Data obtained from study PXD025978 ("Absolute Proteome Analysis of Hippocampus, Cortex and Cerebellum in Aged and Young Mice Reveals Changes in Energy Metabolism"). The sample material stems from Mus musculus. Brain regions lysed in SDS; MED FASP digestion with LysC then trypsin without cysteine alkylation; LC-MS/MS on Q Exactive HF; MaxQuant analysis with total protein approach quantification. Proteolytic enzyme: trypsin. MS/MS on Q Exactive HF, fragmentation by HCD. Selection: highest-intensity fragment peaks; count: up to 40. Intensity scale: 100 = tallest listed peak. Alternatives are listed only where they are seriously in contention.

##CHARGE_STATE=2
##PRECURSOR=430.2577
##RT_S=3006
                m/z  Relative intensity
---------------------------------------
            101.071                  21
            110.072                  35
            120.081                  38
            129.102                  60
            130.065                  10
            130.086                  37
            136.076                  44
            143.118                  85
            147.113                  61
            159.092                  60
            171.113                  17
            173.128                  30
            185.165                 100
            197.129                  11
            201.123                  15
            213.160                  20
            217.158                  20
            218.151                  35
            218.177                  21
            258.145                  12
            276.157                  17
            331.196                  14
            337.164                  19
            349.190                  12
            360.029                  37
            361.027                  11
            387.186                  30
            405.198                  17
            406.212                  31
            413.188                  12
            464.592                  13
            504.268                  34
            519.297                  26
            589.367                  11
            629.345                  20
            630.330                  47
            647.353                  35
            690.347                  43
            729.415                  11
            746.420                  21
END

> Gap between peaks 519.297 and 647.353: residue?
The gap amounts to 128.056; the matching residue is glutamine (Q) at residue mass 128.059.

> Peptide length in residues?
Its length is 8 residues.

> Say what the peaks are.
m/z 101.071: Q immonium
m/z 129.102: y1-18
m/z 130.086: y1-17
m/z 147.113: y1
m/z 185.165: a2
m/z 201.123: y2-17
m/z 213.160: b2
m/z 218.151: y2
m/z 349.190: y3
m/z 406.212: y4
m/z 519.297: y5
m/z 630.330: y6-17
m/z 647.353: y6
m/z 746.420: y7

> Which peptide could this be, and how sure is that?
LVQLGMAK
Chance of being right: 0.99
Alternatives: none

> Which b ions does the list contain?
b2.

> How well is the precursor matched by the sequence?
The error is +1.3 ppm, given a calculated m/z of 430.2571.

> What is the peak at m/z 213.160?
mz=213.160; ion=b2; description=the first 2 residues (LV), charge 1+